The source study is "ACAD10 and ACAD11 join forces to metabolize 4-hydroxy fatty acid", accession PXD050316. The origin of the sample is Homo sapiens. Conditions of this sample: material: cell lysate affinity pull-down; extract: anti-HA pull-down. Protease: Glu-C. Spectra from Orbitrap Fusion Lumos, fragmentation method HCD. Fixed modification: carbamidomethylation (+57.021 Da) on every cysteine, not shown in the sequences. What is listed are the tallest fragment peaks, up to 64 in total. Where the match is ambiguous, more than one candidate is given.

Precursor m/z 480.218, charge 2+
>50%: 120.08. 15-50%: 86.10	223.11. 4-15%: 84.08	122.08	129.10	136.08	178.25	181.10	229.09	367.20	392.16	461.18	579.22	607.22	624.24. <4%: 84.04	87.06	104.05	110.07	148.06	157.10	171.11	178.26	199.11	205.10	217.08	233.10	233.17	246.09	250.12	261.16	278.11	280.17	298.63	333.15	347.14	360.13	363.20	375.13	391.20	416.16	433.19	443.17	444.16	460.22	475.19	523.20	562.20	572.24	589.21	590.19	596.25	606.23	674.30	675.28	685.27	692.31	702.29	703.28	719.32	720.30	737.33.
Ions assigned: 86.10 (imm. L/I); 87.06 (imm. N); 104.05 (imm. M); 120.08 (imm. F); 136.08 (imm. Y); 205.10 (a2); 223.11 (y2); 229.09 (internal-NN); 233.10 (b2); 233.17 (internal-LF-CO); 246.09 (internal-MN); 250.12 (internal-NY-CO); 261.16 (internal-LF); 278.11 (internal-NY); 347.14 (b3); 360.13 (internal-MNN); 391.20 (internal-NYL); 392.16 (internal-NNY); 433.19 (a4); 443.17 (b4-H2O); 444.16 (b4-NH3); 461.18 (b4); 523.20 (internal-MNNY); 596.25 (a5); 606.23 (b5-H2O); 607.22 (b5-NH3); 624.24 (b5); 719.32 (b6-H2O); 720.30 (b6-NH3); 737.33 (b6)
Likeliest peptide: TMNNYLFG, probability 99%
PTMs: none; Elemental formula: C43H62N10O13S; Calculated monoisotopic mass: 958.4219 Da; Cleavages seen: 5 of 7; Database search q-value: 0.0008; Order not shown by the fragments: T1-M2, F7-G8